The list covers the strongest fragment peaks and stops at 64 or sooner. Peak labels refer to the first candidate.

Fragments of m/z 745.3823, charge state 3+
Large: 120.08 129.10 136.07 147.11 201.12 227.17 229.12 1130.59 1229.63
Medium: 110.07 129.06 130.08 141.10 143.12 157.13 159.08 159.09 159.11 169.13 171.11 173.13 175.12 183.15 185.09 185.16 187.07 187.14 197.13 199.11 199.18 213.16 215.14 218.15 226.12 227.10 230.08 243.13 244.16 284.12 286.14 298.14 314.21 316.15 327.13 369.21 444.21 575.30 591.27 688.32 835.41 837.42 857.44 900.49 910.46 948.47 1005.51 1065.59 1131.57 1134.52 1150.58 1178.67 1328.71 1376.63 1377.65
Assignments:
immonium F: 120.08
y1-H2O: 129.10
y1-NH3: 130.08
y1: 147.11
immonium W: 159.09
a2: 201.12
b2: 229.12
y2: 244.16
b3-H2O: 298.14
b3: 316.15
int(DNP): 327.13
y7: 900.49
y16^2: 910.46
y9: 1130.59
y10: 1229.63
y11: 1328.71
Hits:
1. IDSVFGDTAVVTEWLKDNPK	0.90
Formula: C101H156N24O33
Calculated monoisotopic mass: 2233.1267 Da
Precursor error: -0.7 ppm
Cleavages seen: 9 of 19
Neutral mass: 2233.125 Da
Stretches of unproven order: I1-D2, F5-A9, T12-E13, W14-N18

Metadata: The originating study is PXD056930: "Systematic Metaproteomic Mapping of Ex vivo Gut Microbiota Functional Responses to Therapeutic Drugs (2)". Proteolysis: trypsin. Instrument and fragmentation method: Orbitrap Exploris 480, HCD.